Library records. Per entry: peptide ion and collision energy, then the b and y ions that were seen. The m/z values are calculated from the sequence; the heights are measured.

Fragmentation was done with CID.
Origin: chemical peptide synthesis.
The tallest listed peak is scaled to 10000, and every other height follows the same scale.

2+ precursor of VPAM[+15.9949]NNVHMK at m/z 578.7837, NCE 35
278.1533  600 <y2+>
415.2122  700 <y3+>
440.2107  1300 <b8++>
445.2046  100 <y7++>
480.7231  900 <y8++>
505.7310  900 <b9++>
514.2806  700 <y4+>
529.2439  10000 <b5+>
628.3235  300 <y5+>
643.2868  100 <b6+>
742.3665  1100 <y6+>
879.4141  1300 <b8+>
889.4019  400 <y7+>
960.4390  1000 <y8+>
1010.4547  400 <b9+>

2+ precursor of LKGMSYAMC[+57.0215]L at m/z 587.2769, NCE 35
242.1863  1777 <b2+>
292.1326  7778 <y2+>
299.2078  222 <b3+>
340.6754  222 <b6++>
423.1730  2888 <y3+>
430.2483  1777 <b4+>
441.7142  667 <b8++>
494.2101  2222 <y4+>
517.2803  1555 <b5+>
521.7296  9775 <b9++>
530.7349  2444 <y9++>
657.2735  1555 <y5+>
680.3436  4666 <b6+>
744.3055  2666 <y6+>
751.3807  4666 <b7+>
875.3460  222 <y7+>
882.4212  10000 <b8+>
932.3674  2666 <y8+>
1042.4519  1777 <b9+>
1060.4624  444 <y9+>

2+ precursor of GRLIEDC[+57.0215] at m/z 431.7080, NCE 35
179.0485  2400 <y1+>
214.1299  300 <b2+>
294.0754  4299 <y2+>
327.2139  400 <b3+>
342.6874  400 <b6++>
403.1973  100 <y6++>
423.1180  10000 <y3+>
440.2980  4600 <b4+>
536.2021  300 <y4+>
569.3406  5200 <b5+>
649.2861  400 <y5+>
684.3675  3799 <b6+>

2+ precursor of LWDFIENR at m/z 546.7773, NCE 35
289.1619  500 <y2+>
300.1707  3101 <b2+>
415.1976  1600 <b3+>
418.2045  2000 <y3+>
490.2352  600 <y7++>
531.2885  1600 <y4+>
562.2660  500 <b4+>
675.3501  900 <b5+>
678.3569  2100 <y5+>
793.3839  10000 <y6+>
804.3926  400 <b6+>
979.4632  400 <y7+>